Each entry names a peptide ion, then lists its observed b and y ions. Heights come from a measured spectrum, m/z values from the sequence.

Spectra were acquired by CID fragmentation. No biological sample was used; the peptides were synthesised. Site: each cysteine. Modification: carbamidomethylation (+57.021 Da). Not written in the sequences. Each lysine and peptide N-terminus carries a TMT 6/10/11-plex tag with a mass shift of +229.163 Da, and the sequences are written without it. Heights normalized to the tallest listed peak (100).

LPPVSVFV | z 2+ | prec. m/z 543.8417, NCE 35
[265.155,55] "y2"
[343.254,6] "b1"
[364.223,3] "y3"
[451.255,6] "y4"
[636.428,9] "b4"
[723.460,9] "b5"
[744.429,6] "y7"
[822.529,100] "b6"

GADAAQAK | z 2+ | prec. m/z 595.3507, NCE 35
[287.192,4] "b1"
[358.229,5] "b2"
[359.226,2] "y5++"
[376.276,20] "y1"
[447.313,14] "y2"
[473.256,100] "b3"
[544.293,12] "b4"
[575.371,14] "y3"
[615.330,12] "b5"
[646.409,11] "y4"
[717.446,88] "y5"
[743.389,14] "b6"
[814.426,15] "b7"
[832.473,11] "y6"
[903.510,5] "y7"

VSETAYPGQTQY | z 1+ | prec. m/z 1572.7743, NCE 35
[545.313,8] "b3"
[646.361,15] "b4"
[693.320,22] "y6"
[717.398,42] "b5"
[856.384,9] "y7"
[880.461,100] "b6"
[977.514,2] "b7"
[1034.536,4] "b8"
[1162.594,19] "b9"
[1244.543,2] "y11"
[1263.642,10] "b10"
[1391.700,19] "b11"

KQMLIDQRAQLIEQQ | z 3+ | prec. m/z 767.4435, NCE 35
[275.135,1] "y2"
[294.218,2] "b1++"
[358.247,3] "b2++"
[404.178,2] "y3"
[423.767,8] "b3++"
[480.309,7] "b4++"
[517.262,2] "y4"
[536.851,9] "b5++"
[557.304,4] "y9++"
[587.428,3] "b1"
[594.365,100] "b6++"
[630.346,3] "y5"
[658.394,3] "b7++"
[727.902,3] "y12++"
[736.445,12] "b8++"
[771.963,2] "b9++"
[829.441,2] "y7"
[835.992,27] "b10++"
[846.527,2] "b3"
[857.451,1] "y14++"
[892.534,43] "b11++"
[949.077,97] "b12++"
[959.611,2] "b4"
[985.543,1] "y8"
[1013.598,68] "b13++"
[1072.695,10] "b5"
[1077.627,43] "b14++"
[1113.601,24] "y9"
[1187.722,11] "b6"
[1228.628,5] "y10"
[1341.712,2] "y11"

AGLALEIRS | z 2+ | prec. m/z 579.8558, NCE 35
[262.151,5] "y2"
[301.207,11] "b1"
[358.229,18] "b2"
[375.235,28] "y3"
[471.313,100] "b3"
[504.278,4] "y4"
[527.335,1] "b8++"
[542.350,43] "b4"
[617.362,7] "y5"
[655.434,42] "b5"
[688.399,17] "y6"
[784.477,55] "b6"
[801.483,12] "y7"
[858.504,26] "y8"

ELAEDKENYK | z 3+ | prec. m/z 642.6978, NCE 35
[359.213,13] "b1"
[376.276,10] "y1"
[472.297,9] "b2"
[539.339,8] "y2"
[543.334,8] "b3"
[570.345,100] "y5++"
[572.834,12] "b6++"
[627.858,19] "y6++"
[653.382,11] "y3"
[672.377,11] "b4"
[692.380,7] "y7++"
[694.377,14] "b8++"
[727.898,10] "y8++"
[775.909,7] "b9++"
[782.425,6] "y4"
[784.440,36] "y9++"
[787.404,59] "b5"

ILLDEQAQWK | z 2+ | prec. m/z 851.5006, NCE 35
[343.254,30] "b1"
[376.276,26] "y1"
[456.338,35] "b2"
[562.355,39] "y2"
[569.422,28] "b3"
[684.449,100] "b4"
[690.414,20] "y3"
[761.451,26] "y4"
[813.492,25] "b5"
[889.509,19] "y5"
[941.551,20] "b6"
[1012.588,20] "b7"
[1018.552,73] "y6"
[1133.579,37] "y7"
[1140.646,28] "b8"
[1246.663,27] "y8"
[1326.725,11] "b9"
[1359.747,34] "y9"

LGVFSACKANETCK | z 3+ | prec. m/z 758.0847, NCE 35
[343.254,16] "b1"
[376.276,11] "y1"
[400.276,18] "b2"
[499.344,25] "b3"
[536.306,13] "y2"
[637.354,36] "y3"
[646.413,17] "b4"
[654.871,8] "y7++"
[661.389,31] "b8++"
[696.907,29] "b9++"
[733.445,12] "b5"
[734.886,15] "y8++"
[766.397,9] "y4"
[770.405,11] "y9++"
[804.482,21] "b6"
[813.921,36] "y10++"
[818.450,48] "b11++"
[868.974,10] "b12++"
[880.440,25] "y5"
[887.455,73] "y11++"
[936.989,10] "y12++"
[948.989,13] "b13++"
[951.477,20] "y6"
[964.512,8] "b7"
[965.500,100] "y13++"
[1308.735,2] "y7"
[1321.770,1] "b8"
[1392.807,2] "b9"
[1468.765,2] "y8"
[1635.893,1] "b11"
[1773.903,2] "y11"

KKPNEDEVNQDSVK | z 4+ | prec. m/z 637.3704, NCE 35
[315.567,1] "b2+++"
[376.276,43] "y1"
[385.932,2] "b4+++"
[403.234,2] "y5++"
[428.946,3] "b5+++"
[460.256,4] "y6++"
[467.289,37] "b6+++"
[472.847,3] "b2++"
[475.344,21] "y2"
[510.303,14] "b7+++"
[521.373,1] "b3++"
[543.326,14] "b8+++"
[562.376,34] "y3"
[578.394,2] "b4++"
[581.340,40] "b9+++"
[587.428,14] "b1"
[624.026,29] "b10+++"
[631.825,2] "y9++"
[642.916,2] "b5++"
[662.368,100] "b11+++"
[677.403,24] "y4"
[691.379,47] "b12+++"
[700.429,8] "b6++"
[724.402,20] "b13+++"
[764.951,8] "b7++"
[801.894,2] "y12++"
[805.462,5] "y5"
[814.485,16] "b8++"
[871.506,21] "b9++"
[919.505,3] "y6"
[935.536,4] "b10++"
[993.049,5] "b11++"
[1036.565,3] "b12++"
[1147.616,2] "y8"